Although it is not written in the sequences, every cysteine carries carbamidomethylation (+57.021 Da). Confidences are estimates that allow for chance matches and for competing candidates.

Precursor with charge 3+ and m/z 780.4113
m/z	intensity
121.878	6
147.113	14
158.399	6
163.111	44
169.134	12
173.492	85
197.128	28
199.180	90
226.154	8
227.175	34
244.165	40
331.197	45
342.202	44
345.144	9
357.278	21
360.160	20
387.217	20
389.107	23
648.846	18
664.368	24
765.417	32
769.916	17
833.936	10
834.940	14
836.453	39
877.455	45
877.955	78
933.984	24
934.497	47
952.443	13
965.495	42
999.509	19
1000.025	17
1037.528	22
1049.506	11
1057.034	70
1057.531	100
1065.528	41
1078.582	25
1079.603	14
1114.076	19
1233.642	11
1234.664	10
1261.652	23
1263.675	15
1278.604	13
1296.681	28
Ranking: {"LIDMLSEAGLPVIEATSFVSPK with a sodium ion in place of a proton (+21.982 Da) (unlocalised)": "90%"}
Protein match: Hydroxymethylglutaryl-CoA lyase, mitochondrial (Hmgcl, P38060)
Protein positions: 59-80
Protein's organism: Mus musculus
Observed mass: 2338.212 Da
Peak identities:
m/z 147.113: y1
m/z 169.134: internal-PV-CO
m/z 197.128: internal-PV
m/z 199.180: a2
m/z 226.154: y2-H2O
m/z 227.175: b2
m/z 244.165: y2
m/z 331.197: y3
m/z 342.202: b3
m/z 360.160: internal-IDM
m/z 664.368: y6
m/z 765.417: y7
m/z 833.936: y16++
m/z 836.453: y8
m/z 877.455: y17++
m/z 877.955: y17++ isotope
m/z 933.984: y18++
m/z 952.443: b9
m/z 965.495: y9
m/z 999.509: y19++
m/z 1037.528: a10
m/z 1057.034: y20++
m/z 1057.531: y20++ isotope
m/z 1065.528: b10
m/z 1078.582: y10
m/z 1261.652: b12

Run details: This sample is of Mus musculus origin. Enzyme: trypsin. For these measurements the instrument was Orbitrap Fusion Lumos and fragmentation was done by HCD.